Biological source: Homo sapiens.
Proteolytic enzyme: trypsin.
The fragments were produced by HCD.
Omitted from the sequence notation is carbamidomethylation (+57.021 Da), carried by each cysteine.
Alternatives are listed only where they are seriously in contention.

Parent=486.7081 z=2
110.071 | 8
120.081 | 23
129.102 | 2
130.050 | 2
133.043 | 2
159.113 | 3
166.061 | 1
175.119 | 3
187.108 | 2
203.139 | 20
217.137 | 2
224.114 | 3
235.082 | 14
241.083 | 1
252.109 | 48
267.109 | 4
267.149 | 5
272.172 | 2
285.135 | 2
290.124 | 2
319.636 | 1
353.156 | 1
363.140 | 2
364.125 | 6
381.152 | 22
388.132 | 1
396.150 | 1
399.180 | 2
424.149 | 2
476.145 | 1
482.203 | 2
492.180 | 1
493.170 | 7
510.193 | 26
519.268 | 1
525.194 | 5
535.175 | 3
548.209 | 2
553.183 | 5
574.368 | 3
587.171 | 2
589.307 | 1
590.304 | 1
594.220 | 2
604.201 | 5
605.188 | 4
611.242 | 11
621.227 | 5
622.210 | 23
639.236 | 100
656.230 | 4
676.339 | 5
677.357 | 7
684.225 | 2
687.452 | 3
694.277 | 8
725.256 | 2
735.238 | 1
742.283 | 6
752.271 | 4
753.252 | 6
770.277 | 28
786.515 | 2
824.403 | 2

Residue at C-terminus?
It is alanine (A).

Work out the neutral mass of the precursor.
The m/z less the proton mass (1.00728), all multiplied by 2, is 971.402 Da.

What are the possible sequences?
1. NHEEEMLA (98%)

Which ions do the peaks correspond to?
110.071: immonium H, 203.139: y2, 224.114: a2, 235.082: b2-NH3, 252.109: b2, 267.109: int(HE), 353.156: a3, 363.140: b3-H2O, 364.125: b3-NH3, 381.152: b3, 388.132: int(EEE), 396.150: int(HEE), 492.180: b4-H2O, 493.170: b4-NH3, 510.193: b4, 525.194: int(HEEE), 611.242: a5, 621.227: b5-H2O, 622.210: b5-NH3, 639.236: b5, 742.283: a6, 752.271: b6-H2O, 753.252: b6-NH3, 770.277: b6